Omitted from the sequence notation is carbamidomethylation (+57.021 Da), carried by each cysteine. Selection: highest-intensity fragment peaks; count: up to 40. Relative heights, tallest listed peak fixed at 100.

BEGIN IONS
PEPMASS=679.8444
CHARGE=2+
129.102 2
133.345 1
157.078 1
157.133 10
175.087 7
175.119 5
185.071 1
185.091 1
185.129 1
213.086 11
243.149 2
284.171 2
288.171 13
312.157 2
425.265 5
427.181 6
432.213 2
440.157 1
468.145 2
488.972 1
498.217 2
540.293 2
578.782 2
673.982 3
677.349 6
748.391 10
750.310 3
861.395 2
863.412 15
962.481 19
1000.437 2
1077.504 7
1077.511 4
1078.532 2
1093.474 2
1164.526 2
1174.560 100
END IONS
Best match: AIPDVDAHDLHR
Confidence: 0.99
PTMs: none
Formula: C58H91N19O19
Theoretical neutral mass: 1357.6739 Da
Precursor error: +0.3 ppm
Intensity explained: 79%
Cleavages seen: 9 of 11
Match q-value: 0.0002
Observed mass: 1357.674 Da
Peak labels: a_2 157.133; y_1 175.119; PD-CO internal 185.091; b_2 185.129; PD internal 213.086; PDV internal 312.157; y_3 425.265; PDVD internal 427.181; y_7^2 432.213; PDVDA internal 498.217; y_4 540.293; y_10-H2O^2 578.782; y_5 677.349; y_6 748.391; y_7 863.412; y_8 962.481; y_9 1077.504; y_10 1174.560

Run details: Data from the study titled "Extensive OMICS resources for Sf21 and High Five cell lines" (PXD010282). Organisms in this study: Spodoptera frugiperda and Trichoplusia ni. Experimental condition: strain: High Five; material: cells; extract: tryptic peptides, high pH reversed-phase prefractionated; method: MaxQuant Andromeda peak list, HCD FTMS. Peptides were produced with trypsin as the protease. Fragment m/z values are singly charged equivalents where a charge could be assigned, and as recorded otherwise.